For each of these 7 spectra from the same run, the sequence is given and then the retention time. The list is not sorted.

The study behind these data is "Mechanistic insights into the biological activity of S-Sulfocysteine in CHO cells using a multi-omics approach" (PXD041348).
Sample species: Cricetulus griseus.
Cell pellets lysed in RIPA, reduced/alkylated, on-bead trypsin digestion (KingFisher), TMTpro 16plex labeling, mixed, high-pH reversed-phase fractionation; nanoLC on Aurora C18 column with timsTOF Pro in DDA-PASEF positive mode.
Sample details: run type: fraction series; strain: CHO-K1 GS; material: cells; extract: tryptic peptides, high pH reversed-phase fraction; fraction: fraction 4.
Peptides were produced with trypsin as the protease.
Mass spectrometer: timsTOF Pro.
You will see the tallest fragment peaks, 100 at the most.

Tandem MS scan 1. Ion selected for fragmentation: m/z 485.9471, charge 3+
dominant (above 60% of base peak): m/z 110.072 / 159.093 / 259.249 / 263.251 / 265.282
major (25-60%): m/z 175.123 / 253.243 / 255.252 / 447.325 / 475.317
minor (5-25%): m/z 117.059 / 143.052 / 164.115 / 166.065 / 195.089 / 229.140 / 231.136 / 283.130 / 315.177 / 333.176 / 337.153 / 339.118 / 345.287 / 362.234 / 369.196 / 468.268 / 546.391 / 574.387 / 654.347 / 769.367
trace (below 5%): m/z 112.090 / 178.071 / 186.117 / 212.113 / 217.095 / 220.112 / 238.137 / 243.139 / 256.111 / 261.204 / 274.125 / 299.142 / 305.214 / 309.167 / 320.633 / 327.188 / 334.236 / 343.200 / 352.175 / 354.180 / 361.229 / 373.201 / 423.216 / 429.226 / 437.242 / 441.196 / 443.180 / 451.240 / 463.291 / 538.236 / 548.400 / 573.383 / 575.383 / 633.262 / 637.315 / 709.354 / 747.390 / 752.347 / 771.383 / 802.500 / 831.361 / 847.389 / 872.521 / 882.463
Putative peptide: (tmtpro)-GLVLDWVHGR (prob. 0.90)
Identified fragments:
imm. H: 110.07
imm. W: 159.09
intact tag: 305.21
a1: 334.24
y3-NH3: 352.18
b1: 362.23
y3: 369.20
WVH internal: 423.22
a2: 447.33
y4-NH3: 451.24
y4: 468.27
b2: 475.32
DWVH internal: 538.24
a3: 546.39
b3: 574.39
y5-NH3: 637.32
y5: 654.35
y6-NH3: 752.35
y6: 769.37
b5: 802.50
y7: 882.46
RT (min): 112.5

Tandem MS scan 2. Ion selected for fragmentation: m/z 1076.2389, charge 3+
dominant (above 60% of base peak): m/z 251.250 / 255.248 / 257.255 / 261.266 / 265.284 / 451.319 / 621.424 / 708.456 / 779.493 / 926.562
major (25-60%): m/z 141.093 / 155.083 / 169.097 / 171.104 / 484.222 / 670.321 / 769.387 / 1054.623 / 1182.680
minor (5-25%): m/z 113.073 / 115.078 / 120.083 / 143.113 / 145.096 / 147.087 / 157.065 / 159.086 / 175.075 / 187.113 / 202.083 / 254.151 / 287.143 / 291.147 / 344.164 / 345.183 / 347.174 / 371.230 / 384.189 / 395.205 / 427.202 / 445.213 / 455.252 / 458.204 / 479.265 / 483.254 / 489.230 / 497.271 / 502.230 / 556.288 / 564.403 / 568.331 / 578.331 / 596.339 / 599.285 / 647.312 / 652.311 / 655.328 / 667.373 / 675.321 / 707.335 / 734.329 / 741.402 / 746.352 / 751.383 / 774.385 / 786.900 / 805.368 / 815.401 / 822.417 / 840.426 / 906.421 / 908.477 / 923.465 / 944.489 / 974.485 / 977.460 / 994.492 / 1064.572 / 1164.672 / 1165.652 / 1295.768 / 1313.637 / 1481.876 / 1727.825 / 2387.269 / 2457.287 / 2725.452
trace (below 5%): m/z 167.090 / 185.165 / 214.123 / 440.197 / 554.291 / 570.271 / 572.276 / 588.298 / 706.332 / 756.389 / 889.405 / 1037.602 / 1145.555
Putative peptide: (ac)-MLGTGPAVATASSATSSNVSVLQQFASGLK(tmtpro) (prob. 0.99)
Identified fragments:
imm. F: 120.08
GP internal: 155.08
PA internal: 169.10
SN internal: 202.08
b2: 287.14
b3: 344.16
b4-H2O: 427.20
b4: 445.21
y1: 451.32
b5-H2O: 484.22
b5: 502.23
y2: 564.40
b6: 599.29
y3: 621.42
b7-H2O: 652.31
b7: 670.32
y4: 708.46
b8-H2O: 751.38
b8: 769.39
y5: 779.49
b9-H2O: 822.42
b9: 840.43
b10-H2O: 923.47
y6: 926.56
b11-H2O: 994.49
y7-NH3: 1037.60
y7: 1054.62
y18²⁺: 1064.57
y8-H2O: 1164.67
y8-NH3: 1165.65
y8: 1182.68
y9: 1295.77
y11: 1481.88
b19-H2O: 1727.83
y21: 2387.27
y25: 2725.45
RT (min): 171.5

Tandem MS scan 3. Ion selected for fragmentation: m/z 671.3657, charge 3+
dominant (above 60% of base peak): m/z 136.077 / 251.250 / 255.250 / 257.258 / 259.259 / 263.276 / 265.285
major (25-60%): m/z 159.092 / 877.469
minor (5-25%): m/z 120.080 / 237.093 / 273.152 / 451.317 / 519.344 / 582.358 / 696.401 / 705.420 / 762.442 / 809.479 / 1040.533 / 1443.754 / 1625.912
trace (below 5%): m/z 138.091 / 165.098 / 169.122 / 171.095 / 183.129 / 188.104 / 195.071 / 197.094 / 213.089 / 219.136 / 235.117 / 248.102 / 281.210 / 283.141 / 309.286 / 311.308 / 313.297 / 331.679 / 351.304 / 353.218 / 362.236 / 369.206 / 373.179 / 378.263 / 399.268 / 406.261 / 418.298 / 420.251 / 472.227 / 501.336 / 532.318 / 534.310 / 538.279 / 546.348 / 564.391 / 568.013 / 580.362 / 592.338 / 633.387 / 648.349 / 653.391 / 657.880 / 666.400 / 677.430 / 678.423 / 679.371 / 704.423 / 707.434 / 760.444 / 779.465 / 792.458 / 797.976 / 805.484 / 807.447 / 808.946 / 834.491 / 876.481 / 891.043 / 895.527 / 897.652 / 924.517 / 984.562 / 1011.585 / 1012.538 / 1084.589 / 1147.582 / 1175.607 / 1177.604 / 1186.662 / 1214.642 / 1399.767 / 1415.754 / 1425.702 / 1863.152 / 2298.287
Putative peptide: (tmtpro)-TLWGDYYINMK(tmtpro) (prob. 0.99)
Identified fragments:
imm. Y: 136.08
imm. W: 159.09
a1: 378.26
b1: 406.26
y1: 451.32
b2-H2O: 501.34
b2: 519.34
y2: 582.36
a3: 677.43
y3-NH3: 679.37
y3: 696.40
b3: 705.42
b4: 762.44
y4-NH3: 792.46
y4: 809.48
b5: 877.47
a6: 1012.54
b6: 1040.53
RT (min): 140.8

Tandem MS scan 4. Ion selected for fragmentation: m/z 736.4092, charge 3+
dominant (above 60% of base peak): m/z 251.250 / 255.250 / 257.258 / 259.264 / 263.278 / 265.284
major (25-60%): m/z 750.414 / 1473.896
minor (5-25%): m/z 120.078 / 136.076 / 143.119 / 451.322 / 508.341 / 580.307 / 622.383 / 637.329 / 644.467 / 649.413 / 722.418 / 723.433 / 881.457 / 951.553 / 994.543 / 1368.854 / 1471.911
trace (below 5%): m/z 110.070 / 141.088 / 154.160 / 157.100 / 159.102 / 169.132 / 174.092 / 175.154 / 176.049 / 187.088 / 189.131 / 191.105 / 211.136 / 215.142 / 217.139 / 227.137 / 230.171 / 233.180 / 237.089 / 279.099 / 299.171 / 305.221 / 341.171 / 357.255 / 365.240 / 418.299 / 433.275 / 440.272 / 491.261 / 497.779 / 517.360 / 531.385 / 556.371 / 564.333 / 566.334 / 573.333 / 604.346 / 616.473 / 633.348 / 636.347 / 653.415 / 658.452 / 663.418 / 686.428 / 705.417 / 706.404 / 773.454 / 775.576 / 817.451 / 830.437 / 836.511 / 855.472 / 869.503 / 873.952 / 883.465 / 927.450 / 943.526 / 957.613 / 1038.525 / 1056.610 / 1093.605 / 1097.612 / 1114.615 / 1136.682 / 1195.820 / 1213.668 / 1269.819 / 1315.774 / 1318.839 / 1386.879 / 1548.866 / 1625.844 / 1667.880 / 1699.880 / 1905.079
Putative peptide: (tmtpro)-GAM(ox)GIMLVYDITNGK(tmtpro) (prob. 0.99)
Identified fragments:
imm. Y: 136.08
b2: 433.28
y1: 451.32
y2: 508.34
b4-CH4SO: 573.33
b3: 580.31
y3: 622.38
b4: 637.33
y4-H2O: 705.42
y4-NH3: 706.40
a5: 722.42
y4: 723.43
b5: 750.41
b6-CH4SO: 817.45
y5: 836.51
b6: 881.46
y6: 951.55
b7: 994.54
b8: 1093.61
y7: 1114.62
y8: 1213.67
b13: 1699.88
RT (min): 148.3

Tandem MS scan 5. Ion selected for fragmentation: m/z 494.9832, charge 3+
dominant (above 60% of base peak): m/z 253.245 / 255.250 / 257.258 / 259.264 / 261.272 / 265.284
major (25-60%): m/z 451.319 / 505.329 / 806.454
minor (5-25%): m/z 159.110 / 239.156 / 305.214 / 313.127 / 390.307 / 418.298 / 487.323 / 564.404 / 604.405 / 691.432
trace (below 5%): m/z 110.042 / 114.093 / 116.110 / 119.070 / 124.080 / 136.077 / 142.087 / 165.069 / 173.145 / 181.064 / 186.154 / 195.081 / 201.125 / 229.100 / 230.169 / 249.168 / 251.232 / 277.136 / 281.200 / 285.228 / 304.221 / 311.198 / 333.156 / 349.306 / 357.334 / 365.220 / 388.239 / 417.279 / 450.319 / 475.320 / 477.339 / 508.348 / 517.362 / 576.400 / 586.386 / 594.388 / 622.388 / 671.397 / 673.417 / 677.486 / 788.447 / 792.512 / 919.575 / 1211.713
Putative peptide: (tmtpro)-ISVSDLLK(tmtpro) (prob. 0.99)
Identified fragments:
intact tag: 305.21
a1: 390.31
b1: 418.30
y1: 451.32
a2: 477.34
b2-H2O: 487.32
b2: 505.33
y2: 564.40
a3: 576.40
b3-H2O: 586.39
b3: 604.41
b4-H2O: 673.42
y3: 677.49
b4: 691.43
b5-H2O: 788.45
y4: 792.51
b5: 806.45
RT (min): 132.0

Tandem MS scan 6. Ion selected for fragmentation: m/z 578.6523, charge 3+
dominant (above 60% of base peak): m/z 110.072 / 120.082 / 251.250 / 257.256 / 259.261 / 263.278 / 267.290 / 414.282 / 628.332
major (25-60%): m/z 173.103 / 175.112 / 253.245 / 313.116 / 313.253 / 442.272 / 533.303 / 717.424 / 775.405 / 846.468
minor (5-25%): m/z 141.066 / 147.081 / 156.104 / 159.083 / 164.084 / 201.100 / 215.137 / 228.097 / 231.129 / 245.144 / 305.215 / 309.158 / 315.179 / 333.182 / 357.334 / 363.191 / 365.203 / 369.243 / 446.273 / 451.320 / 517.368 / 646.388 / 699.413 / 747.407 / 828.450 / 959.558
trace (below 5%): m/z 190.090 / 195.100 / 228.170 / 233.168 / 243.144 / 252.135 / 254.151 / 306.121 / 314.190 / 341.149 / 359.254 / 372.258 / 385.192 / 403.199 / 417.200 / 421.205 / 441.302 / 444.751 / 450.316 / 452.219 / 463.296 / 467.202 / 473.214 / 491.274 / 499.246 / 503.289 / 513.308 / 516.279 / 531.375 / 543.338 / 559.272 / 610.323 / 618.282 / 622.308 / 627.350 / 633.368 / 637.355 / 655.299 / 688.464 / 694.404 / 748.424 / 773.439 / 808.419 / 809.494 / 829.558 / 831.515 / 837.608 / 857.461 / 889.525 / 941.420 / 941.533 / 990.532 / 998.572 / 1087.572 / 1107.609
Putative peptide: (tmtpro)-HADFLEAISSALR (prob. 0.99)
Identified fragments:
imm. H: 110.07
imm. F: 120.08
intact tag: 305.22
y6-NH3²⁺: 315.18
a1: 414.28
b1: 442.27
b5²⁺: 444.75
y4: 446.27
b2: 513.31
y5-NH3: 516.28
y5: 533.30
b3-H2O: 610.32
b3: 628.33
y6: 646.39
y7-H2O: 699.41
y7: 717.42
a4: 747.41
b4: 775.41
y8-H2O: 828.45
y8: 846.47
y9-H2O: 941.53
y9: 959.56
RT (min): 139.6

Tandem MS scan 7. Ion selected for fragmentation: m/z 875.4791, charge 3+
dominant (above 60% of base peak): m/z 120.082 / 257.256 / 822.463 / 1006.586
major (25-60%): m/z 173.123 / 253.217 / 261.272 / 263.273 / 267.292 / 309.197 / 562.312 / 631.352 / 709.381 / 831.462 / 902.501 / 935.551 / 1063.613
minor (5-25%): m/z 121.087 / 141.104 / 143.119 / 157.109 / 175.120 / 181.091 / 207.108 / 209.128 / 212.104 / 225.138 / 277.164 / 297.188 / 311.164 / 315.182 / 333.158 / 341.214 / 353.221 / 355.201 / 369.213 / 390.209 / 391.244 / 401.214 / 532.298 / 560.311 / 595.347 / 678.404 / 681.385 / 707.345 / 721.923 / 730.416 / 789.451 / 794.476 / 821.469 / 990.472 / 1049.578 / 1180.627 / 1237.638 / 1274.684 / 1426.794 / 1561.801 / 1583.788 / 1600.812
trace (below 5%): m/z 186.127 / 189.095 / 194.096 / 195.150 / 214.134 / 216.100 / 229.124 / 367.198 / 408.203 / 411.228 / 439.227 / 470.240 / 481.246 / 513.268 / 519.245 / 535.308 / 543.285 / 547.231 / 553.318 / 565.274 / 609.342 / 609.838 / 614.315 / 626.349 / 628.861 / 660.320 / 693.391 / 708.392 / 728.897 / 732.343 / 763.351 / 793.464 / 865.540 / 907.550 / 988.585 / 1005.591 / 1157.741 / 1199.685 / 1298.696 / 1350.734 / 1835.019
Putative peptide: (tmtpro)-QEFLLAGPGGLGMFATVAGISQR (prob. 0.99)
Identified fragments:
imm. F: 120.08
imm. F M+1: 121.09
y1-H2O: 157.11
y1: 175.12
GPG internal: 212.10
y3: 390.21
y5-NH3: 543.29
y5: 560.31
b2: 562.31
y6-NH3: 614.32
y6: 631.35
a3: 681.39
b3: 709.38
y7: 730.42
a4: 794.48
b4: 822.46
y8: 831.46
y9: 902.50
a5: 907.55
b5: 935.55
b6-H2O: 988.59
b6: 1006.59
y10: 1049.58
b7: 1063.61
y11: 1180.63
b9-H2O: 1199.69
y12: 1237.64
b10: 1274.68
y13: 1350.73
b12-H2O: 1426.79
y16: 1561.80
y17-H2O: 1600.81
RT (min): 170.4